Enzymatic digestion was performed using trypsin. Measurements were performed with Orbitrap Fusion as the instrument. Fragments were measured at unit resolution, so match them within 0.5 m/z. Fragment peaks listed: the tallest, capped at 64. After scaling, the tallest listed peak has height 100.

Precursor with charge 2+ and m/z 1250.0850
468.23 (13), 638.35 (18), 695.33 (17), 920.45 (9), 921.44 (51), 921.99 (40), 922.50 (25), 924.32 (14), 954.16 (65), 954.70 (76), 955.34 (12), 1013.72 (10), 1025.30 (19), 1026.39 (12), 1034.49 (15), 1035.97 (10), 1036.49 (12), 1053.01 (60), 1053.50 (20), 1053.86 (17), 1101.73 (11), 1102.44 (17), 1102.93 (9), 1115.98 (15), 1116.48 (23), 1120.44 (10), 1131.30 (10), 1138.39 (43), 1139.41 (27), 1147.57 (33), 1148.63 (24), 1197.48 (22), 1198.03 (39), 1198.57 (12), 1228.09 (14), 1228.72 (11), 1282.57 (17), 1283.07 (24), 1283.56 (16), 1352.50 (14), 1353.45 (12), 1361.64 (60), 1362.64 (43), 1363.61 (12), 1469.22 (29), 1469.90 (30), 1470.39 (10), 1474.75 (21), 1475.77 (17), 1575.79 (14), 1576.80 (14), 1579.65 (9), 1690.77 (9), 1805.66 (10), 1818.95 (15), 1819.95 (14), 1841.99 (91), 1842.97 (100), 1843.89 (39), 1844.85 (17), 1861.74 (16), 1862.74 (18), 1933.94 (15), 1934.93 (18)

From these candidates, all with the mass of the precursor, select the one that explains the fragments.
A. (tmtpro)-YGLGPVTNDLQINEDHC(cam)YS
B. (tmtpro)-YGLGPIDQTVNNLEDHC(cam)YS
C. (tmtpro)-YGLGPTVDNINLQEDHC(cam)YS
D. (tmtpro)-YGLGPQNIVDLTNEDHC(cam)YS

D fits best. Matched b and y ions stand at 11 for A, 11 for B, 9 for C and 20 for D.

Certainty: very likely, 90%
Marked peaks:
b10: 1361.64
y9: 1138.39
b10 iso1: 1362.64
b18^2+: 1198.03
b8: 1147.57
y9 iso1: 1139.41
b8 iso1: 1148.63
b11: 1474.75
y8: 1025.30
b15 iso1: 1934.93
b3: 638.35
y16 iso1: 1862.74
b11 iso1: 1475.77
b4: 695.33
y16: 1861.74
b14: 1818.95
b15: 1933.94
b7: 1034.49
b17^2+: 1115.98
b12 iso1: 1576.80
b14 iso1: 1819.95
b12: 1575.79
y7: 924.32
y11: 1352.50
b1: 468.23
y8 iso1: 1026.39
y11 iso1: 1353.45
b9-H2O: 1228.72
y9-H2O: 1120.44
b16^2+: 1035.97
b6: 920.45
y13: 1579.65